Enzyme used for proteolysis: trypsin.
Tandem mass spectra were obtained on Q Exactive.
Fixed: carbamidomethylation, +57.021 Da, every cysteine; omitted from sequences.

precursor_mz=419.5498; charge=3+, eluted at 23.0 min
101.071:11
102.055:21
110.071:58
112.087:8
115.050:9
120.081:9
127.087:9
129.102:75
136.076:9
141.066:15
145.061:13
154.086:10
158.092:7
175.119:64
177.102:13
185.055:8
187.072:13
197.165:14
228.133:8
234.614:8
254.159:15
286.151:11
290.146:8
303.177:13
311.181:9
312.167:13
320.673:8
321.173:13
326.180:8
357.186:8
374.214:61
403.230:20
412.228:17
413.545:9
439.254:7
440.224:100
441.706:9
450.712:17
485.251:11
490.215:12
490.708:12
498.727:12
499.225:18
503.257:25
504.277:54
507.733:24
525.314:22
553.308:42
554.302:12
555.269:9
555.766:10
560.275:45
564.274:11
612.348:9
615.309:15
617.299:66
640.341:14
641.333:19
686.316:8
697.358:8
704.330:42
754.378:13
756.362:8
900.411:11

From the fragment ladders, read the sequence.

Precursor m/z = 419.5498, charge = 3+, neutral mass = 1255.628 Da.

y series from the C-terminal end, starting value H2O + H+ (19.018):
y1 175.119: +156.101 = R
y2 303.177: +128.058 = Q
y3 374.214: +71.037 = A
y4 503.257: +129.043 = E
y5 560.275: +57.018 = G
y6 617.299: +57.024 = G
y7 704.330: +87.031 = S
Step from the final y ion to the whole peptide (MH+): 552.30 = residues left unassigned

b ladder from the N-terminus, baseline proton = 1.007:
b2 254.159: +253.152 = tentatively P + R, order unknown
b3 311.181: +57.022 = G
b4 440.224: +129.043 = E
b5 553.308: +113.084 = L/I
b6 640.341: +87.033 = S
b7 697.358: +57.017 = G
b8 754.378: +57.020 = G

That gives [253.152]GELSGGEAQR; these steps do not settle the rest. Any L could be I.

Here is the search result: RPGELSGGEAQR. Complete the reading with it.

253.152 Da is RP, whose residues add up to 253.154.
The peptide's calculated mass is 1255.627 Da.

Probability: 99%
Fragment matches:
440.224 → b4
617.299 → y6
175.119 → y1
374.214 → y3
560.275 → y5
553.308 → b5
704.330 → y7
503.257 → y4
525.314 → a5
102.055 → imm(E)
412.228 → a4
254.159 → b2
640.341 → b6
187.072 → internal GE
303.177 → y2
754.378 → b8
145.061 → internal SG
485.251 → y4-H2O
286.151 → y2-NH3
101.071 → imm(Q)
413.545 → prec-H2O³⁺
612.348 → a6
311.181 → b3
115.050 → internal GG
686.316 → y7-H2O
697.358 → b7
357.186 → y3-NH3
112.087 → imm(R-NH3)
320.673 → b6²⁺
158.092 → y1-NH3
Probable second peptide in the scan: KLNGSDHTLDR (3+), giving y2 290.146, y3 403.230, y4 504.277, b6 615.309, y5 641.333, y6 756.362, y8 900.411